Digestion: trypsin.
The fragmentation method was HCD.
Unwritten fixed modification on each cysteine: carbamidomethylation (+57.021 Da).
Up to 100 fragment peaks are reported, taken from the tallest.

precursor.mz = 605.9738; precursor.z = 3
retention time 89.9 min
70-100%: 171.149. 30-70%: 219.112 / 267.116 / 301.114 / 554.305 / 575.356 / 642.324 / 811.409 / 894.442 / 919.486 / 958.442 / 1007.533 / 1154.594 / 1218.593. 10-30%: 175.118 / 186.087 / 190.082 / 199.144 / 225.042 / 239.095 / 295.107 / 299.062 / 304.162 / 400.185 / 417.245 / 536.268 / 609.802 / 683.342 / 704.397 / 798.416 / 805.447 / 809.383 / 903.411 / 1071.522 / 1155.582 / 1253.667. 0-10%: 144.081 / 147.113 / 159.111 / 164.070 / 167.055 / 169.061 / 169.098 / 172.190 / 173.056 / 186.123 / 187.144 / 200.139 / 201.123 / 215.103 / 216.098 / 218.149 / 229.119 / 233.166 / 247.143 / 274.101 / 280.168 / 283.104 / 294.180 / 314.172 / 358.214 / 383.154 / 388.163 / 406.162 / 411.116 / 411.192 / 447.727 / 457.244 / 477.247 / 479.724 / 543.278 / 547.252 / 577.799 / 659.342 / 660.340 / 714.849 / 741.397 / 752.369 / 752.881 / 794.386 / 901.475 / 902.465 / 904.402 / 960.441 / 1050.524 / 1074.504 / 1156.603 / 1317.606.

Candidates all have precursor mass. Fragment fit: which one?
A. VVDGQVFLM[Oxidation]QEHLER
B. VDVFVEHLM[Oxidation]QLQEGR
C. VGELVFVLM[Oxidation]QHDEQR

Answer: A (VVDGQVFLM[Oxidation]QEHLER). A count of matched b and y ions gives 16 for A, 3 for B and 2 for C.

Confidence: 99%
Labelled peaks: 175.118 is y_1 | 304.162 is y_2 | 417.245 is y_3 | 554.305 is y_4 | 683.342 is y_5 | 811.409 is y_6 | 958.442 is y_7 | 479.724 is y_7 2+ | 1071.522 is y_8 | 536.268 is y_8 2+ | 1218.593 is y_9 | 609.802 is y_9 2+ | 659.342 is y_10 2+ | 809.383 is y_13 2+ | 199.144 is b_2 | 314.172 is b_3 | 794.386 is y_6-NH3 | 894.442 is y_7-CH4SO | 447.727 is y_7-CH4SO 2+ | 1007.533 is y_8-CH4SO | 1154.594 is y_9-CH4SO | 577.799 is y_9-CH4SO 2+ | 1253.667 is y_10-CH4SO | 714.849 is y_11-NH3 2+ | 171.149 is a_2 | 301.114 is int. DGQ | 400.185 is int. VDGQ